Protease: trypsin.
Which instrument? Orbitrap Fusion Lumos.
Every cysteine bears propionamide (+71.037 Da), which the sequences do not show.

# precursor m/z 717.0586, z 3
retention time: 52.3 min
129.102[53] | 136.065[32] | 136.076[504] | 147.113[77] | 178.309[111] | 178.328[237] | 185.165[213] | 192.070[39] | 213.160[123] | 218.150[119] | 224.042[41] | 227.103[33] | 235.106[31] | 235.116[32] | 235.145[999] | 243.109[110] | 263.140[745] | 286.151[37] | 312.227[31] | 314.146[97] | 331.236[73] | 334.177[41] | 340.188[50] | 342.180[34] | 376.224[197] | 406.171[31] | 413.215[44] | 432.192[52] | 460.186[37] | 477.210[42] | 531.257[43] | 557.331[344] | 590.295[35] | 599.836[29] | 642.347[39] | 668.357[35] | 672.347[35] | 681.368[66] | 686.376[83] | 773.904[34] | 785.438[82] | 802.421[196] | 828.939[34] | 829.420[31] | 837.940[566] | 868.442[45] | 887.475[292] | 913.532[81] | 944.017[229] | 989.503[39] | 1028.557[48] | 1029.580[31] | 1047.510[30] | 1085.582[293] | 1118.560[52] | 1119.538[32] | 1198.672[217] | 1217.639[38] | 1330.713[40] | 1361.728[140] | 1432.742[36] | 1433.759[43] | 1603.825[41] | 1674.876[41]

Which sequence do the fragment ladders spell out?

From precursor m/z 717.0586 and charge 3+, the neutral mass comes to 2148.154 Da.

y-ion series, C-terminus onward, starting at 19.018 (water plus a proton):
y1 147.113: +128.095 = K
y2 218.150: +71.037 = A
y3 331.236: +113.086 = L/I
y5 557.331: +226.095 = a gap that could be E + P
y6 686.376: +129.045 = E
y7 785.438: +99.062 = V
y8 913.532: +128.094 = K
y9 1028.557: +115.025 = D
y10 1085.582: +57.025 = G
y11 1198.672: +113.090 = L/I
y12 1361.728: +163.056 = Y
y ion 1603.825: +242.097 = a gap that could be N + Q
y ion 1674.876: +71.051 = A
End of the y ladder to MH+: 474.29 = a gap that this step does not resolve

b series, read from the N-terminus, beginning at a proton (1.007):
b2 263.140: +262.133 = a gap that could be V + Y
b3 376.224: +113.084 = L/I

Given the precursor mass, the b ion at 376.224 and the y ion at 1674.876 break bonds that are 99.07 apart: V

That gives <262.133>LVA<242.097>YLGDKVE<226.095>LAK; these steps do not settle the rest. L is written for L/I.

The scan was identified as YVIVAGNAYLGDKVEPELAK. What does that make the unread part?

262.133 = YV (calculated 262.132)
242.097 = GNA (calculated 242.102)
226.095 = PE (calculated 226.095)
Total: 2148.147 Da calculated, 2148.154 Da from the precursor.

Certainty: confident
Peak assignments:
y1-H2O	129.10
immonium Y	136.08
y1	147.11
internal VI-CO	185.17
internal VI	213.16
y2	218.15
internal EP	227.10
a2	235.15
internal AGN	243.11
b2	263.14
internal VIV	312.23
internal AGNA	314.15
y3	331.24
internal YLG	334.18
internal PEL	340.19
internal VAGN	342.18
b3	376.22
internal GNAY	406.17
y5	557.33
y11++	599.84
y6-H2O	668.36
y12++	681.37
y6	686.38
y14++	773.90
y7	785.44
y15++	802.42
y16-H2O++	828.94
y16-NH3++	829.42
y16++	837.94
y17++	887.48
y8	913.53
y18++	944.02
y9	1028.56
y10	1085.58
y11	1198.67
y12	1361.73
y13	1432.74
y15	1603.83
y16	1674.88